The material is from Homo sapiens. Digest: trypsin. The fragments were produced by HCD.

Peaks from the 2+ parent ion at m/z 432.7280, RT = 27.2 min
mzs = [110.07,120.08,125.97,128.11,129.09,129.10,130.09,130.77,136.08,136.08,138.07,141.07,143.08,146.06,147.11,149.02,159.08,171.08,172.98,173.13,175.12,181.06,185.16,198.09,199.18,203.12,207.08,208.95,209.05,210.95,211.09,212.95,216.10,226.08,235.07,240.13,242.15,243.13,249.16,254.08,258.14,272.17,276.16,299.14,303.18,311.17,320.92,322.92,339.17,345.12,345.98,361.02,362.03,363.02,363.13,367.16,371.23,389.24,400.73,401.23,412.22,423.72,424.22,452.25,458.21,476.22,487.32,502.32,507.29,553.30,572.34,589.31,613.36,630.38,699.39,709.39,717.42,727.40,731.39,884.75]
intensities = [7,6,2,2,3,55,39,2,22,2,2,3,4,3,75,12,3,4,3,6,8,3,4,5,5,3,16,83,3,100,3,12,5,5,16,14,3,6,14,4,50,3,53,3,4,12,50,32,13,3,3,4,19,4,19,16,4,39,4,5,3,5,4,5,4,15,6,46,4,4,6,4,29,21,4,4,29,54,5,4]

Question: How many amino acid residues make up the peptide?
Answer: 7 residues long.

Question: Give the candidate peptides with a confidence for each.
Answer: M[Oxidation]SQLIEK
P(correct): 99%

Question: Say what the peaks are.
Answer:
129.10 y1-H2O
130.09 y1-NH3
147.11 y1
171.08 b2-CH4SO
198.09 internal SQ-H2O
207.08 a2
216.10 internal SQ
235.07 b2
242.15 internal QL
243.13 internal IE
258.14 y2-H2O
276.16 y2
299.14 b3-CH4SO
345.12 b3-H2O
363.13 b3
389.24 y3
400.73 p-CH4SO++
412.22 b4-CH4SO
423.72 p-H2O++
424.22 p-NH3++
458.21 b4-H2O
476.22 b4
502.32 y4
589.31 b5
613.36 y5-NH3
630.38 y5
717.42 y6

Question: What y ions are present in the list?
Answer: y1, y2, y3, y4, y5 and y6.

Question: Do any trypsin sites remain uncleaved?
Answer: No.

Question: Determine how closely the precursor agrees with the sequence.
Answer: -0.9 ppm, based on a calculated m/z of 432.7284.

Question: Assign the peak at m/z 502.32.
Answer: Peak at m/z 502.32, assigned y4: the last 4 residues (LIEK), charge 1+.